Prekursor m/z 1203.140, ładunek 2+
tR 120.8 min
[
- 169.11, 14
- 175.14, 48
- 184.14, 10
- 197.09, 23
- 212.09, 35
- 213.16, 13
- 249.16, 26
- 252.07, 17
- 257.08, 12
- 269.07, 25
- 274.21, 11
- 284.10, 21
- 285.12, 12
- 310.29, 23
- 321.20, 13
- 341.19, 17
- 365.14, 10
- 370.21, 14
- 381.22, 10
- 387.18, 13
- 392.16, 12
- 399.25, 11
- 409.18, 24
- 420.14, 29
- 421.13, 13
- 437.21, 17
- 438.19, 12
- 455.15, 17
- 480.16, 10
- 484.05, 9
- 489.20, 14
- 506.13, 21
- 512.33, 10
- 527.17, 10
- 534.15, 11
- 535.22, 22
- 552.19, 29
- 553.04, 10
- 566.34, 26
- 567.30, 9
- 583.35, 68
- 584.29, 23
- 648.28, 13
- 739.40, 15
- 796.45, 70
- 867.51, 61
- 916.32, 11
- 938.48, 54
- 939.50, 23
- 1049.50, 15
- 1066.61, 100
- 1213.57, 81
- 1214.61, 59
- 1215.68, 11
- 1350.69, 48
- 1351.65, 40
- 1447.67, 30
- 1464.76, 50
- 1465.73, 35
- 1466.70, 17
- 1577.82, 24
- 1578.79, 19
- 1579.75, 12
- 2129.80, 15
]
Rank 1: LYPNGPADINHFQAAGGVPVLVR
ID confidence: 99%
Could also be: none
Molecular formula: C110H169N31O30
Theoretical neutral mass: 2404.2652 Da
Explained intensity: 63%
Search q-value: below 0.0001
Protein's organism: Escherichia coli
Peaks accounted for: y1 (175.14) | a2 (249.16) | y2-NH3 (257.08) | y2 (274.21) | y3-NH3 (370.21) | y3 (387.18) | b5-H2O (527.17) | y5-NH3 (566.34) | y5-NH3 iso1 (567.30) | y5 (583.35) | y5 iso1 (584.29) | y7 (739.40) | y8 (796.45) | y9 (867.51) | y10 (938.48) | y10 iso1 (939.50) | y11-NH3 (1049.50) | y11 (1066.61) | y12 (1213.57) | y12 iso1 (1214.61) | y13 (1350.69) | y13 iso1 (1351.65) | y14-NH3 (1447.67) | y14 (1464.76) | y14 iso1 (1465.73) | y15 (1577.82) | y15 iso1 (1578.79)

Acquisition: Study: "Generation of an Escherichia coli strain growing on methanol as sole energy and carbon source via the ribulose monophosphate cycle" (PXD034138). The biological material was derived from Escherichia coli. The study compares the proteome of an ancestral methanol-dependent Escherichia coli strain (BW25113 ΔfrmA ΔtpiA expressing mdh, hps and phi) grown on methanol plus pyruvate with that of an evolved synthetic methylotroph grown on methanol alone. Five biological replicate cultures per strain were harvested at mid-exponential phase and analysed by label-free proteomics. The digestion used trypsin. The instrument was Orbitrap Fusion Lumos. The fragment scans are low resolution (about ±0.5 m/z).